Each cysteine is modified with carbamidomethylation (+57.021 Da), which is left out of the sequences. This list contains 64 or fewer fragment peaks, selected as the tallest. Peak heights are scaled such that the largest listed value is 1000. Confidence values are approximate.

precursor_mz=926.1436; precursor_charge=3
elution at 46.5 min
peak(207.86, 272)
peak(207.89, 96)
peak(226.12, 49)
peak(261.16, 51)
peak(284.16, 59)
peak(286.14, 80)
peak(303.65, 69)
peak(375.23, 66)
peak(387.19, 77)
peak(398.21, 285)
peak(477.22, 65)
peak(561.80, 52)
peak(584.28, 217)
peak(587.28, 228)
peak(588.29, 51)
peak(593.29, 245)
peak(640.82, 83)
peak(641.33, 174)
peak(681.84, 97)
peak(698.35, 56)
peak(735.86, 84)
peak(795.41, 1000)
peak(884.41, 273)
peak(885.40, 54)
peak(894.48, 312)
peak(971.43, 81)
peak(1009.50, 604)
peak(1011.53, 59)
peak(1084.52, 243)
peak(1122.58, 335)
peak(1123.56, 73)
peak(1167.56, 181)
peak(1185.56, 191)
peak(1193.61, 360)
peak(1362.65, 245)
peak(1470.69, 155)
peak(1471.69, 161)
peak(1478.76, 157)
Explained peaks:
ion	m/z
y3 +VTR	375.23
y5 +HE	641.33
y6 +G	698.35
y7 +P	795.41
y7++	398.21
y8 +V	894.48
y9 +D	1009.50
y10 +I	1122.58
y10++	561.80
y11 +A	1193.61
y14 +GDL	1478.76
y19++	1011.53
b5	587.28
b8 +PAE	884.41
b9 +S	971.43
b10 +L	1084.52
b11 +T	1185.56
b11++	593.29
b14 +IGD	1470.69
b14++	735.86
b9-H2O++	477.22
b11-H2O	1167.56
b11-H2O++	584.28
b12-H2O++	640.82
internal IGD	286.14
internal TIGD	387.19
b14 13C	1471.69
Candidates, best first: {"RTEAEPAESLTIGDLAIDVPGHEVTR": "99%"}
Formula: C118H194N34O43
Precursor error: +1.8 ppm
Intensity explained: 84%
Source protein: DNA-binding response regulator MtrA (RAM_41070, A0A9R0P5H1)
Position in protein: 119-144
Observed mass: 2775.409 Da

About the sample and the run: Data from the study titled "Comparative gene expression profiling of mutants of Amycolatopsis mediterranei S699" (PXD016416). Sample species: Amycolatopsis mediterranei S699. Recorded for this sample: material: cells. Proteolysis: trypsin. The spectra were recorded on Q Exactive.